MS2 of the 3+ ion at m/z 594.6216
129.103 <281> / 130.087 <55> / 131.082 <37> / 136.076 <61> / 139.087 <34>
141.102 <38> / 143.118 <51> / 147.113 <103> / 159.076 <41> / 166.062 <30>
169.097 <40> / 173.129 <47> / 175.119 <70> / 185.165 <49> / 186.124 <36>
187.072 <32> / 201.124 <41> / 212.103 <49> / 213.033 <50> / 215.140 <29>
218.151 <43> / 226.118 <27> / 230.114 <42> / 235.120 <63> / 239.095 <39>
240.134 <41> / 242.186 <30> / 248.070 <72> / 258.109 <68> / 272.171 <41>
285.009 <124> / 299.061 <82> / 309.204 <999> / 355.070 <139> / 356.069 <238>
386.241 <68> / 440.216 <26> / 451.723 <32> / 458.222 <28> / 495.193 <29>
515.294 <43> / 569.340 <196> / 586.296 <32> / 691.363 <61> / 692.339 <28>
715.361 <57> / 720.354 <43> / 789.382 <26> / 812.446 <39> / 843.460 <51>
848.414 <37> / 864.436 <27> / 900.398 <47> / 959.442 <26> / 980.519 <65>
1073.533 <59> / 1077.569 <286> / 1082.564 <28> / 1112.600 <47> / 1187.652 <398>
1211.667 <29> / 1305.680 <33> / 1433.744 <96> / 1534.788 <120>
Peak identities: 1077.57 y10, 129.10 y1-H2O, 1534.79 y15, 147.11 y1, 1433.74 y14, 248.07 b2, 386.24 y4, 980.52 y9, 715.36 y7, 130.09 y1-NH3, 843.46 y8, 212.10 int(TGA-H2O), 218.15 y2, 230.11 int(TGA), 201.12 y2-NH3, 240.13 int(PAA), 1305.68 y12, 458.22 int(KAEE), 692.34 int(PHKAEE)
Rank 1: SC(cam)TGALDPHKAEEPAAK (99%)
Modified residues: carbamidomethylation on C2 | Calculated monoisotopic mass: 1780.8414 Da | Intensity explained: 30% | Cleavages seen: 10 of 16 | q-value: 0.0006 | Taxon: Mus musculus | Precursor neutral mass: 1780.843 Da

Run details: Material from Mus musculus was analysed. The sample: strain: NOD; material: pancreatic islets. Peptides were generated by digestion with trypsin. These spectra were measured on timsTOF. Multiply charged fragments may be listed at their singly charged m/z, since the data were charge-deconvoluted.